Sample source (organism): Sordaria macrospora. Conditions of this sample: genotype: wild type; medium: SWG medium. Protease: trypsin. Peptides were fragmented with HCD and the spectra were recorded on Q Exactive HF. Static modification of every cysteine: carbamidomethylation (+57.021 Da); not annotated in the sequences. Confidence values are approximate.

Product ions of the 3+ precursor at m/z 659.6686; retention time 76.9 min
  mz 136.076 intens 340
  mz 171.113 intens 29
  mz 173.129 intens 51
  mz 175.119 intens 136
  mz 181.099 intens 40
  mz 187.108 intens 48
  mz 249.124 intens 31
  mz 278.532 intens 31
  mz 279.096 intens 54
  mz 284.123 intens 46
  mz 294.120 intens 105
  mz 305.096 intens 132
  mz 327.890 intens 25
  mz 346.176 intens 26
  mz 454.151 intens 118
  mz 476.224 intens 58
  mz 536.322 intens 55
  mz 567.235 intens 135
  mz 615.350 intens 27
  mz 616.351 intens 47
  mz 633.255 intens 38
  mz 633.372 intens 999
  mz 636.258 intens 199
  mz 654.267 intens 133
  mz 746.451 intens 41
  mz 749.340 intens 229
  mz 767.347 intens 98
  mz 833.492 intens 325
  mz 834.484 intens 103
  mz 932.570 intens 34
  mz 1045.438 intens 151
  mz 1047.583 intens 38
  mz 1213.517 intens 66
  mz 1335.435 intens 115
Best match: [Formyl]-HQCLSLYDVSIPTFLR
Confidence: 85%
Alternatives: something else, 15%
Chemical formula: C89H137N23O26S
Calculated mass: 1975.9826 Da
Matched intensity: 83%
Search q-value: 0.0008
From protein: DUF1993 domain-containing protein (SMACR_03562, A0A8S9A592)
Position in protein: 6-21
Precursor neutral mass: 1975.984 Da
Assignments:
  mz 136.076 intens 340 immonium Y
  mz 171.113 intens 29 n/a
  mz 173.129 intens 51 n/a
  mz 175.119 intens 136 y1
  mz 181.099 intens 40 n/a
  mz 187.108 intens 48 int VS
  mz 249.124 intens 31 int TF
  mz 278.532 intens 31 n/a
  mz 279.096 intens 54 int YD
  mz 284.123 intens 46 b4 2+
  mz 294.120 intens 105 b2
  mz 305.096 intens 132 n/a
  mz 327.890 intens 25 n/a
  mz 346.176 intens 26 int PTF
  mz 454.151 intens 118 b3
  mz 476.224 intens 58 n/a
  mz 536.322 intens 55 y4
  mz 567.235 intens 135 b4
  mz 615.350 intens 27 n/a
  mz 616.351 intens 47 y5-NH3
  mz 633.255 intens 38 n/a
  mz 633.372 intens 999 y5
  mz 636.258 intens 199 b5-H2O
  mz 654.267 intens 133 b5
  mz 746.451 intens 41 y6
  mz 749.340 intens 229 b6-H2O
  mz 767.347 intens 98 b6
  mz 833.492 intens 325 y7
  mz 834.484 intens 103 n/a
  mz 932.570 intens 34 n/a
  mz 1045.438 intens 151 b8
  mz 1047.583 intens 38 y9
  mz 1213.517 intens 66 b10-H2O
  mz 1335.435 intens 115 n/a